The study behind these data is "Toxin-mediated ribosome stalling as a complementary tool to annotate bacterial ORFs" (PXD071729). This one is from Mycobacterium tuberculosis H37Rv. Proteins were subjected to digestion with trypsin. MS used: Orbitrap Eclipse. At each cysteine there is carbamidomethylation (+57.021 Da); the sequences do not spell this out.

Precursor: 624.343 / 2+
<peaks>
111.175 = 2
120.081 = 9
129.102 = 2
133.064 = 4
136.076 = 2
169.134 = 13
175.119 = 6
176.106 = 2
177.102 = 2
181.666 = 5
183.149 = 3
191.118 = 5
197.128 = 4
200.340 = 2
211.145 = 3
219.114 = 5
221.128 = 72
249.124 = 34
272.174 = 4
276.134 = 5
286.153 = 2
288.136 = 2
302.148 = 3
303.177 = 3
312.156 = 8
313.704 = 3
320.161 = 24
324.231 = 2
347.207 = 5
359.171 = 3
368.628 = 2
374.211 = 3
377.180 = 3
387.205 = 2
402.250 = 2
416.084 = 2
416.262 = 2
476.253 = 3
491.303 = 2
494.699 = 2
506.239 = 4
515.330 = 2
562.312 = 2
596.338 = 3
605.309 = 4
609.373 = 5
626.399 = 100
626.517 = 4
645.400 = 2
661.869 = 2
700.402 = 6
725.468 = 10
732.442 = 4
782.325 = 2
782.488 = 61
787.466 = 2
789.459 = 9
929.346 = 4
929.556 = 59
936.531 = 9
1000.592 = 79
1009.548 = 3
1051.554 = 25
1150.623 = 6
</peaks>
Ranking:
  PVDFGSFLIPR (prob. 90%)
Mods: none | Elemental formula: C60H90N14O15 | Matched intensity: 15% | Backbone bonds with an ion: 8 of 10 | Source protein: Flavin-dependent monooxygenase, oxygenase subunit HsaA (hsaA, P9WJA1) | Protein positions: 163-173 | Organism: Mycobacterium tuberculosis | Precursor neutral mass: 1246.671 Da
Fragment assignments: imm F 120.081, a2 169.134, y1 175.119, b2 197.128, y2 272.174, b3 312.156, y5 645.400, y6 732.442, y7 789.459, y8 936.531, y9 1051.554, y10 1150.623